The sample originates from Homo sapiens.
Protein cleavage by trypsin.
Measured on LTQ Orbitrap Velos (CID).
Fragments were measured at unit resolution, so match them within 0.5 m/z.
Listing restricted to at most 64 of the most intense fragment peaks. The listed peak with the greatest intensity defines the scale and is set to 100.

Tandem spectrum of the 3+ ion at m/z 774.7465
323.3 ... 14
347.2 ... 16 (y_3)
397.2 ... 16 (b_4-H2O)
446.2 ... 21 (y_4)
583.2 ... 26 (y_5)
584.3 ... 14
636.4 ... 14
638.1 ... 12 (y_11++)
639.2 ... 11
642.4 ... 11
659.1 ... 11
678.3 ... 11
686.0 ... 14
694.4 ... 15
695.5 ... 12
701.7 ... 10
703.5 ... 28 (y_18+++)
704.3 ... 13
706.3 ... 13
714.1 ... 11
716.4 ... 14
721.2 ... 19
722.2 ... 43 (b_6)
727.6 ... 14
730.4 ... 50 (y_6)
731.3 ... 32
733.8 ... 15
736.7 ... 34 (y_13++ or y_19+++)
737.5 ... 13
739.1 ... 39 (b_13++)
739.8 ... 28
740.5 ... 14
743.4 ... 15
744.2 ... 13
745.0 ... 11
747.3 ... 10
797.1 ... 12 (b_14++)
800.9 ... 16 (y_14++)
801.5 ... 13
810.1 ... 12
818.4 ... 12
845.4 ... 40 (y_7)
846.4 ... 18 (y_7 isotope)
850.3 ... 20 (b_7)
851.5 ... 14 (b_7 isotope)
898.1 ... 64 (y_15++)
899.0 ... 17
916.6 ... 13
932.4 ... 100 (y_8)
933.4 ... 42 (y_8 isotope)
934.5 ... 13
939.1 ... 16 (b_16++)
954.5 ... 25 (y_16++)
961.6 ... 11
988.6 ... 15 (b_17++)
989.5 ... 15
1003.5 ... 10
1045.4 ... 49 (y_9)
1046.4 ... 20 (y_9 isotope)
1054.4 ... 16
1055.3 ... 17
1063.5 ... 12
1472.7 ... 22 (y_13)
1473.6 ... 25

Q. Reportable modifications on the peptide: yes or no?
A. Yes, namely carbamidomethylation on H6.

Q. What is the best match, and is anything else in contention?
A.
- DVSLLH[+57.0215]KPTTQISDFHVATR (confidence 90%)

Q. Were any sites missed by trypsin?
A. The peptide contains none.

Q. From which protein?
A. Beta-galactosidase (lacZ, P00722, Escherichia coli), residues 212 to 231.